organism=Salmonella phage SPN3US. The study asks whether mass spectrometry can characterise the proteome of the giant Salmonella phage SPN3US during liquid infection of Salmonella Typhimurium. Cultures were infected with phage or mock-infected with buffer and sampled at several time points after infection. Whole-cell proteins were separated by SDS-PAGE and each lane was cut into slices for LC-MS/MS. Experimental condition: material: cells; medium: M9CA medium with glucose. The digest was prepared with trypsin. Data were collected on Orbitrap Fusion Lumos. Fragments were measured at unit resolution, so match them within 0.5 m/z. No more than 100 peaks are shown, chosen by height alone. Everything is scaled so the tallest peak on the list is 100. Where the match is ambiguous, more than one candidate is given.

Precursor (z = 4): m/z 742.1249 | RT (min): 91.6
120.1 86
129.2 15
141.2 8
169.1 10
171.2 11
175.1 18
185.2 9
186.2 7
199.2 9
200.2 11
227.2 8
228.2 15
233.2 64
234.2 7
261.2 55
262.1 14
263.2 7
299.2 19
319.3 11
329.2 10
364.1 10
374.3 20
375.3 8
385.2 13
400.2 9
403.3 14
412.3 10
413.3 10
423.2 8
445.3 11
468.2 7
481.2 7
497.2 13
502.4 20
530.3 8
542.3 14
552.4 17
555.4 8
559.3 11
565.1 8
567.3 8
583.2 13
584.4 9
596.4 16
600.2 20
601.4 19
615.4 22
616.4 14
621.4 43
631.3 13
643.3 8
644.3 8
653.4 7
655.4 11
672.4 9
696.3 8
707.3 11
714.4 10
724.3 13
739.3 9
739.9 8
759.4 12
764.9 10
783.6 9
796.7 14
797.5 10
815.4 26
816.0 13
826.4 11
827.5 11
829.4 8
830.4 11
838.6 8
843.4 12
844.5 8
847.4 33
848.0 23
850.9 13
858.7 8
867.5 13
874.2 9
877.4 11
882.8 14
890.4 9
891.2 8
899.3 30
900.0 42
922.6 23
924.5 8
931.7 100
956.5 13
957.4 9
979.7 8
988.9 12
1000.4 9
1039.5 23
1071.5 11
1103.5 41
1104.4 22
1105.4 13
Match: FLLANLNGFNPATDM[Oxidation]VKPEEM[Oxidation]VVLDR
Match probability: 0.99
Modifications: oxidation on M15 and oxidation on M21 | Calculated monoisotopic mass: 2964.4725 Da | Mass error: -0.7 ppm | Matched intensity: 40% | Bond coverage: 13 of 25 | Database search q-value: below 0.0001 | Observed mass: 2964.470 Da
Marked peaks: F immonium 120.1, y1 175.1, a2 233.2, b2 261.2, b3 374.3, y3-18 385.2, y3 403.3, b4 445.3, y4 502.4, b5-17 542.3, b5 559.3, y5 601.4, y16^3 621.4, b6-17 655.4, b6 672.4, b8-17 826.4, y14-18^2 838.6, y14^2 847.4, y7 877.4, y16^2 931.7, y9 1103.5, y9 13C 1104.4